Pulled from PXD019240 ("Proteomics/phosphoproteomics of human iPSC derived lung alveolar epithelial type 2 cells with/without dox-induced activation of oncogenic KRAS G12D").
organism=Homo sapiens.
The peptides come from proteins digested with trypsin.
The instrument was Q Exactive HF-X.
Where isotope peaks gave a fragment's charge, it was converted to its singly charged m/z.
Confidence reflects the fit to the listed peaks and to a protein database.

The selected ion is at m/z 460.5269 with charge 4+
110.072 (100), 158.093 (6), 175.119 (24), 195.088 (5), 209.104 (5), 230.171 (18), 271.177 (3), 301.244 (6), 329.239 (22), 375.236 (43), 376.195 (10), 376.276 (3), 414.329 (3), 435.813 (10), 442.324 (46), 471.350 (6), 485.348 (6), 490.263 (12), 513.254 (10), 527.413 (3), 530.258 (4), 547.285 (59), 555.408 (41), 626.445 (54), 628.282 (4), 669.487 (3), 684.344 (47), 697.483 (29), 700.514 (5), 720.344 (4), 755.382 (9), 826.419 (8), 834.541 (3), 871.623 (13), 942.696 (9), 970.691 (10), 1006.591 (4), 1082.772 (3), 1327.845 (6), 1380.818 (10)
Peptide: [TMT6plex]-IK[TMT6plex]LGVIEDHSNR - near certain, 98%
Formula: C75[13C]8H141N21[15N]2O23
Calculated mass: 1838.0780 Da
Mass error: +0.3 ppm
Share of listed intensity explained: 30%
Bonds covered: 8 of 11
Residues the ladder does not order: I1-K2, L3-G4, S10-N11
Annotation: y1 at 175.119; y3 at 376.195; y4 at 513.254; y5 at 628.282; b2 at 700.514; b4++ at 435.813; b5++ at 485.348; b6 at 1082.772; y1-NH3 at 158.093; H immonium at 110.072; whole tag at 230.171